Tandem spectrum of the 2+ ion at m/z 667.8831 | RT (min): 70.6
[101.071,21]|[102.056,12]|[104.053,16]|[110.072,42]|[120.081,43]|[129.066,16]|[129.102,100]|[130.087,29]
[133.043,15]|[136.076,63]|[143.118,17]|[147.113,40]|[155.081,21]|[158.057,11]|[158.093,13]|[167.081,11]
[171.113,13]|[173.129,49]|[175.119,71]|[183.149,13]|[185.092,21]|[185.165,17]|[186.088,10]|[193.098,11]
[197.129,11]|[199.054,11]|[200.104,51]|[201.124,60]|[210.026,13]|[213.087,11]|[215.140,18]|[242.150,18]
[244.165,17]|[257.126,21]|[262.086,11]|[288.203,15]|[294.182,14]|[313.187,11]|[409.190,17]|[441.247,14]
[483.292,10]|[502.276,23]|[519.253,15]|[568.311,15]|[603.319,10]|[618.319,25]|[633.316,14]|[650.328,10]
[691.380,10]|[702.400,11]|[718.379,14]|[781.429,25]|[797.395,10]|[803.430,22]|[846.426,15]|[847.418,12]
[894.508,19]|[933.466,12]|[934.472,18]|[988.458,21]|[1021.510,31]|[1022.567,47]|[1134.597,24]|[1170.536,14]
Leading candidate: GAALGALLGAHAANK (prob. 0.90)
Modified residues: none
Elemental formula: C58H99N19O17
Calculated monoisotopic mass: 1333.7466 Da
Error: +3.8 ppm
Matched intensity: 32%
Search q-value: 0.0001
Precursor neutral mass: 1333.752 Da
Peak annotations: [(147.113, "y1"), (781.429, "y8"), (894.508, "y9"), (1022.567, "y11"), (129.066, "b2"), (200.104, "b3"), (313.187, "b4"), (441.247, "b6"), (129.102, "y1-H2O"), (130.087, "y1-NH3"), (101.071, "a2"), (242.150, "internal-ALG"), (257.126, "internal-AAN"), (110.072, "imm H")]

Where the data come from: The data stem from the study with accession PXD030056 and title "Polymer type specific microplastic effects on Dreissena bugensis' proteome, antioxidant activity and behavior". The sample material stems from Dreissena rostriformis bugensis. Enzymatic digestion was performed using trypsin. Instrument used: Q Exactive HF-X.